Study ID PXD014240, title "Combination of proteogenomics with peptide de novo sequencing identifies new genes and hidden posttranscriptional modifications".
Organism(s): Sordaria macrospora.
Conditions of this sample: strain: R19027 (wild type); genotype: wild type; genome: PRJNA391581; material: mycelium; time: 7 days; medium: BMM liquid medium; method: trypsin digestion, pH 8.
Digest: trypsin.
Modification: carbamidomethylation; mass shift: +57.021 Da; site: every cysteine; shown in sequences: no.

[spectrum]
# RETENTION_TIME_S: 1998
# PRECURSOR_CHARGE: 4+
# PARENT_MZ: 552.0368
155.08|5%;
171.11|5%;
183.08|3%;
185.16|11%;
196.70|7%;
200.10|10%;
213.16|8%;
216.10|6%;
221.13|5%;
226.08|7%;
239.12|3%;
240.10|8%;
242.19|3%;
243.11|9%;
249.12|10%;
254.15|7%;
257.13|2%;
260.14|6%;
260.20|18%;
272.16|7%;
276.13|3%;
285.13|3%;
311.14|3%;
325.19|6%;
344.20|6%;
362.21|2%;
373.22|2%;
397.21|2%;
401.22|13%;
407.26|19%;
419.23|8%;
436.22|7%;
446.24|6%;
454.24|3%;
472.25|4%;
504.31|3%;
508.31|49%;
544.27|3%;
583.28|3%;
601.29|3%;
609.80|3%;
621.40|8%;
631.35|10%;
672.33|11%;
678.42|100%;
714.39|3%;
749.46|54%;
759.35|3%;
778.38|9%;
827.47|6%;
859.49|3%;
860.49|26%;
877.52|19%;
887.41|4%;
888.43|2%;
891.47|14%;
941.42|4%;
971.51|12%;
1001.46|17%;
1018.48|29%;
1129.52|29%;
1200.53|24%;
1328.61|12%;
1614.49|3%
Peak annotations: 260.20 y2 +LK, 407.26 y3 +F, 508.31 y4 +T, 621.40 y5 +I, 678.42 y6 +G, 749.46 y7 +A, 877.52 y8 +Q, 260.14 b2 +MK, 397.21 b3 +H, 544.27 b4 +F, 672.33 b5 +Q, 759.35 b6 +S, 887.41 b7 +Q, 1001.46 b8 +N, 1129.52 b9 +Q, 1328.61 b11 +AQ, 242.19 y2-H2O, 860.49 y8-NH3, 171.11 GI internal, 200.10 QA internal, 216.10 QS internal, 221.13 TF-CO internal, 243.11 QN internal, 249.12 TF internal, 254.15 GIT-H2O internal, 257.13 QQ internal, 272.16 GIT internal, 276.13 FQ internal, 285.13 HF internal, 419.23 GITF internal
Peptide: MKHFQSQNQAQQAGITFLK (confidence 0.99)
Modifications: none; Elemental formula: C97H153N29O28S; Explained intensity: 66%; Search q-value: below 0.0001; Precursor neutral mass: 2204.118 Da; Residues the ladder does not order: M1-K2, A10-Q11, L18-K19